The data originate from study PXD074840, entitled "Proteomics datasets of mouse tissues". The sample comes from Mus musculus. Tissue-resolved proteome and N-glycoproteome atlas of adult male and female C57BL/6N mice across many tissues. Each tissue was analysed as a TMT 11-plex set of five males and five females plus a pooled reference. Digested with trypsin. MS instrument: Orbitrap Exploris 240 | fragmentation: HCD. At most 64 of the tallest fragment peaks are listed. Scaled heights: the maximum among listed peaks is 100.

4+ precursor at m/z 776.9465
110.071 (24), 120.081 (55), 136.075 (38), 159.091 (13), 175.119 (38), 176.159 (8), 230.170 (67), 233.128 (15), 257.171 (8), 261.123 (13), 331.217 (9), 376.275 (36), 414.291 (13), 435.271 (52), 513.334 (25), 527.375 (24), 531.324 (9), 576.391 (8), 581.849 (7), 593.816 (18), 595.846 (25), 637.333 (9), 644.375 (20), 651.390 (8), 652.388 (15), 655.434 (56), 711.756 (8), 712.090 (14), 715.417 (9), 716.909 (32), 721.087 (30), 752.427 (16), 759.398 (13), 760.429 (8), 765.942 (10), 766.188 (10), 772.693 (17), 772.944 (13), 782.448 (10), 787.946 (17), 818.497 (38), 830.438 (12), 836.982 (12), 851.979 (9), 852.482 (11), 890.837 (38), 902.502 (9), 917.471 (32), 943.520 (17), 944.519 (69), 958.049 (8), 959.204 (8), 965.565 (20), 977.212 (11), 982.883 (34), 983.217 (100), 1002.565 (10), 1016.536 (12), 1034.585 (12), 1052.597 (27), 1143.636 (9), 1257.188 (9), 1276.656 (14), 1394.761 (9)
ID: [TMT6plex]-TIMK[TMT6plex]EELEAAQTK[TMT6plex]PSPLDLFR (99%)
Mods: a TMT 6/10/11-plex tag on the N-terminus, a TMT 6/10/11-plex tag on K4 and a TMT 6/10/11-plex tag on K13
Precursor mass error: +0.3 ppm
Intensity explained: 44%
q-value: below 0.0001
Organism: Mus musculus
Measured neutral mass: 3103.757 Da
Interpreted peaks: 120.081 [imm(F)] | 175.119 [y1] | 230.170 [intact tag] | 331.217 [b1] | 435.271 [y3] | 531.324 [b5++] | 595.846 [b6++] | 651.390 [y9++] | 652.388 [b7++] | 716.909 [b8++] | 721.087 [b13+++] | 752.427 [b9++] | 760.429 [y6] | 765.942 [y11++] | 772.693 [parent-NH3++++] | 772.944 [parent-NH3++++ iso1] | 782.448 [b15+++] | 787.946 [b10++] | 830.438 [y7-NH3] | 836.982 [y13++] | 851.979 [b11++] | 852.482 [b11++ iso1] | 890.837 [b18+++] | 902.502 [b12++] | 944.519 [y8] | 958.049 [y15++]